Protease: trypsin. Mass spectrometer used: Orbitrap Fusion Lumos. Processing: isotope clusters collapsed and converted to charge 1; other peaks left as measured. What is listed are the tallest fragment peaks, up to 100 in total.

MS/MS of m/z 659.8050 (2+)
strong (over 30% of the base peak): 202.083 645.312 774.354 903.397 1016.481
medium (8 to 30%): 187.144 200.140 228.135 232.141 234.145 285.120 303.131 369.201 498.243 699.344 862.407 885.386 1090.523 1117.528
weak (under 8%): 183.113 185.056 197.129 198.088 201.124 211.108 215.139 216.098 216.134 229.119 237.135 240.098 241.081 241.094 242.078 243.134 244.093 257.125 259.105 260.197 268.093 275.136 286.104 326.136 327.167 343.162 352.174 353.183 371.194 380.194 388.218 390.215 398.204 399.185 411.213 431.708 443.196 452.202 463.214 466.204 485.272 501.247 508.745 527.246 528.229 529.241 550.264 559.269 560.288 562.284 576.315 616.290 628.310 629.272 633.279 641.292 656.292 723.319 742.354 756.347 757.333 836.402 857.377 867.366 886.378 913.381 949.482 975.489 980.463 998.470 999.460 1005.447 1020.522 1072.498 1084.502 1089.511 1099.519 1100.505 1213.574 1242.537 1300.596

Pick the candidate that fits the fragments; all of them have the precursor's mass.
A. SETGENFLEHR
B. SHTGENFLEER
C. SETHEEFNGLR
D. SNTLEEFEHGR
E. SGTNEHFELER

It's D: SNTLEEFEHGR. b and y ions matched to peaks: 2 for A, 1 for B, 2 for C, 14 for D and 1 for E.

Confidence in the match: secure, 99%
Explained peaks:
  903.40 y7
  774.35 y6
  1016.48 y8
  202.08 b2
  645.31 y5
  1117.53 y9
  369.20 y3
  303.13 b3
  285.12 b3-H2O
  498.24 y4
  232.14 y2
  885.39 y7-H2O
  187.14 TL-CO internal
  756.35 y6-H2O
  886.38 y7-NH3
  559.27 y9++
  215.14 TL internal
  398.20 b4-H2O
  508.75 y8++
  185.06 b2-NH3
  550.26 y9-H2O++
  399.19 b4-NH3
  275.14 a3
  286.10 b3-NH3
  1099.52 y9-H2O
  197.13 TL-H2O internal
  527.25 b5-H2O
  352.17 y3-NH3
  998.47 y8-H2O
  443.20 y7-H2O++
  216.10 NT internal
  1100.51 y9-NH3
  243.13 LE internal
  999.46 y8-NH3
  757.33 y6-NH3
  452.20 y7++
  656.29 b6-H2O
  528.23 b5-NH3
  198.09 NT-H2O internal
  616.29 y10++